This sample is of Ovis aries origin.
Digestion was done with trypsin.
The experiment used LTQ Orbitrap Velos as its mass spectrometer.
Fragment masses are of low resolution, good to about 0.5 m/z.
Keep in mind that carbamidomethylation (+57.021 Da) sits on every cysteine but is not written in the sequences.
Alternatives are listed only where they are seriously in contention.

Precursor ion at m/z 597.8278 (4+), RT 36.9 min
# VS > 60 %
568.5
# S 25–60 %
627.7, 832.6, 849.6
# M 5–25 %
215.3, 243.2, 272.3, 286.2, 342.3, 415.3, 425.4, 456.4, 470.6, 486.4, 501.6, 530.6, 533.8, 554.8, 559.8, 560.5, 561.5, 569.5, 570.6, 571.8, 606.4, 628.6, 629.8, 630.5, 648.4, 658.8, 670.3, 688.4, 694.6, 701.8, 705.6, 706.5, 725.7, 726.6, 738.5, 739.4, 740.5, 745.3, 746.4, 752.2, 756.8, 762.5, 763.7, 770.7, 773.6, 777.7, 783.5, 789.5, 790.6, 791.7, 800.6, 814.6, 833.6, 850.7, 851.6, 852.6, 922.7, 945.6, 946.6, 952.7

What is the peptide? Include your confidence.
{"REEAPSLRPVPPPISGGGYRPR": "99%"}

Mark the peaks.
272.3 is y2; 286.2 is b2; 415.3 is b3; 425.4 is y8++; 470.6 is b8++ or b13-H2O+++; 486.4 is b4; 568.5 is b10++; 627.7 is y12++; 648.4 is y5; 670.3 is b6; 688.4 is y6-NH3; 705.6 is y6; 725.7 is y14++; 762.5 is y7; 763.7 is y7 iso1; 770.7 is b14++; 783.5 is b7; 832.6 is y8-NH3; 833.6 is y8-NH3 iso1; 849.6 is y8; 850.7 is y8 iso1; 945.6 is y9-NH3

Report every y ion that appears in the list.
y2, y5, y6, y7, y8, y12 and y14.

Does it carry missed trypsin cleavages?
Yes; the enzyme missed 1, after R1.

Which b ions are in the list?
b2, b3, b4, b6, b7, b10 and b14.

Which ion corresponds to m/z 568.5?
At m/z 568.5: b10++, corresponding to the first 10 residues (REEAPSLRPV), charge 2+.